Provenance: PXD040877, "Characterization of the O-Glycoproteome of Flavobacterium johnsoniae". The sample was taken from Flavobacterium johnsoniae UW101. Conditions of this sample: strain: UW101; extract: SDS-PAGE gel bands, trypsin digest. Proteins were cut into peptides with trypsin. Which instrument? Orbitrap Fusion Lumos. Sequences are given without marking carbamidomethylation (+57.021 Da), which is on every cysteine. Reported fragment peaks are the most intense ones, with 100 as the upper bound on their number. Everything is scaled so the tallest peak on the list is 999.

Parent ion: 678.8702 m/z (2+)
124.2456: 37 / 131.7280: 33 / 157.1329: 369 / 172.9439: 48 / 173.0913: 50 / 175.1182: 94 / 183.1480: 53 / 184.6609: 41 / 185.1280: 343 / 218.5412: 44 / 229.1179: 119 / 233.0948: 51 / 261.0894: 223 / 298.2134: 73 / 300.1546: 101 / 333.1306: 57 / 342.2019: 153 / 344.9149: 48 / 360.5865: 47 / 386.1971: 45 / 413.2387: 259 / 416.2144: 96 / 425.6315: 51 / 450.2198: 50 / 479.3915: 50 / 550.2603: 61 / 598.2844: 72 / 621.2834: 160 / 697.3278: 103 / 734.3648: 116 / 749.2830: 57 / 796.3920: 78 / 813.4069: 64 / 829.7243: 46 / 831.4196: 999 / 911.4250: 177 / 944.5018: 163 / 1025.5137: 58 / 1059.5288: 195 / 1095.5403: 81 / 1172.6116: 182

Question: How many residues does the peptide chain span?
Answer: Length: 13 residues.

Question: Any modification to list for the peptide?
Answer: No, there is none to report.

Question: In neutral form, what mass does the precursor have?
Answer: Neutral mass: 1355.726 Da; formula: (m/z − 1.00728) × 2.

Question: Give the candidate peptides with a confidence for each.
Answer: AILDLPLGNTDSK [0.99]

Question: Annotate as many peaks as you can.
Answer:
ion	m/z
a2	157.1329
b2	185.1280
int LD	229.1179
b3	298.2134
int ILD	342.2019
b4	413.2387
y8++	416.2144
y4	450.2198
int PLGNTD	598.2844
y6	621.2834
y7	734.3648
y8-H2O	813.4069
y8	831.4196
y9	944.5018
y10	1059.5288
y11	1172.6116
Probably co-isolated: MEAIDVFYPDR, charge 2, m/z 678.32; its peaks: y1 175.1182, b2 261.0894, y4 550.2603, y5 697.3278, y6 796.3920, y7 911.4250, y9 1095.5403